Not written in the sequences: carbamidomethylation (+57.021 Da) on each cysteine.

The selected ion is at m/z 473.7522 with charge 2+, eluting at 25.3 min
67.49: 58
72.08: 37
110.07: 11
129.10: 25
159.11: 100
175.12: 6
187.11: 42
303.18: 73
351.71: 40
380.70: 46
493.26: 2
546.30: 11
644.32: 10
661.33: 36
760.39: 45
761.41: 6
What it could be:
* SVVDKDQR | near certain
Mods: none | Molecular formula: C38H67N13O15 | Calculated monoisotopic mass: 945.4880 Da | Precursor error: +2.0 ppm | Explained intensity: 72% | Protein's organism: Pseudomonas putida | Precursor neutral mass: 945.490 Da | Residues the ladder does not order: S1-V2, K5-D6
Assignments:
159.11,a2
303.18,y2
380.70,y6^2
760.39,y6
187.11,b2
72.08,imm V
661.33,y5
546.30,y4
175.12,y1

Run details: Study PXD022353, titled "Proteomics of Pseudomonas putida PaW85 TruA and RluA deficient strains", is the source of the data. The origin of the sample is Pseudomonas putida KT2440. Recorded for this sample: strain: PaW85 (KT2440 isogenic); material: whole cells; genotype: wild type; medium: M9 glucose + casamino acids; time: mid-log phase. Protease used: trypsin. Instrument = LTQ Orbitrap XL.